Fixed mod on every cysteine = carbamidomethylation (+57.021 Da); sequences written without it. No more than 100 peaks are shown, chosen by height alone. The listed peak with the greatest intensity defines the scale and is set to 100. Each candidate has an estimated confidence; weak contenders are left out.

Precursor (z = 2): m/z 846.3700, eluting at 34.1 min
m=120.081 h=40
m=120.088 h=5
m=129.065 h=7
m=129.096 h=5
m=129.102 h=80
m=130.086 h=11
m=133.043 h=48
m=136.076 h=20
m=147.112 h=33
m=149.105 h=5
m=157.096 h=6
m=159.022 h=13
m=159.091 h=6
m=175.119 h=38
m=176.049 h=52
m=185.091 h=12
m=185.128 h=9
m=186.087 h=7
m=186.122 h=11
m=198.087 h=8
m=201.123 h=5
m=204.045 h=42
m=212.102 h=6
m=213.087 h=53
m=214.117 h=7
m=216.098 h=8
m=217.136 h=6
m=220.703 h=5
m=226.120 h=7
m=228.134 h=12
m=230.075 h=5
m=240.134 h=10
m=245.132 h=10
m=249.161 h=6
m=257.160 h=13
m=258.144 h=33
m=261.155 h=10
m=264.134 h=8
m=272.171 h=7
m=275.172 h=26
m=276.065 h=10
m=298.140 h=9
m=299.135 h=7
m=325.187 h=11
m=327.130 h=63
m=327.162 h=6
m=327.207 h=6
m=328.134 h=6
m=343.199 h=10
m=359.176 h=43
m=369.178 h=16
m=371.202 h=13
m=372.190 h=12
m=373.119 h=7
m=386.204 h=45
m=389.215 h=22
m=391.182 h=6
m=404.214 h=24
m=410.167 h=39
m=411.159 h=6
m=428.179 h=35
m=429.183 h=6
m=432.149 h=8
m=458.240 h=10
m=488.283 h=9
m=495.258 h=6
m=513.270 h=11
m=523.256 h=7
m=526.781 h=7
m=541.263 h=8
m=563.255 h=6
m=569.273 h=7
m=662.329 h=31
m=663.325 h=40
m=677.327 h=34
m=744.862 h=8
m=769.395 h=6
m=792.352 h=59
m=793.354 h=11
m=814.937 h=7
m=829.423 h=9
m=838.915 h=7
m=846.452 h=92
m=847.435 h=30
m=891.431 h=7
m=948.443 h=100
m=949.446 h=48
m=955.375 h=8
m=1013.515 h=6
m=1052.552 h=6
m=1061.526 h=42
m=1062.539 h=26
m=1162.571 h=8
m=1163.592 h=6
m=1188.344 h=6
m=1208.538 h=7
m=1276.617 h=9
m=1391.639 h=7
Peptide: (+43.01)-CPDNTLGVDCIEQK (99%)
Elemental formula: C67H110N20O27S2; Theoretical neutral mass: 1690.7291 Da; Explained intensity: 48%; Bond coverage: 12 of 13; Protein: Nidogen-1 (NID1, P14543); Residues: 1234-1247; Taxon: Homo sapiens; Observed mass: 1690.725 Da
Peak annotations: y1 = 147.112, y2 = 275.172, y3 = 404.214, y5 = 677.327, y6 = 792.352, y7 = 891.431, y8 = 948.443, y9 = 1061.526, y10 = 1162.571, y11 = 1276.617, y12 = 1391.639, y13²⁺ = 744.862, b1 = 204.045, y1-H2O = 129.102, y1-NH3 = 130.086, y2-H2O = 257.160, y2-NH3 = 258.144, y3-H2O = 386.204, a1 = 176.049, internal PDN = 327.130, internal PDNT = 428.179, internal PDNTL = 541.263, imm. C(cam) = 133.043, internal PDN iso1 = 328.134, internal PDNT iso1 = 429.183, y6 iso1 = 793.354, y8 iso1 = 949.446

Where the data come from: Species: Homo sapiens. The sample was digested using trypsin. The spectra were recorded with HCD fragmentation.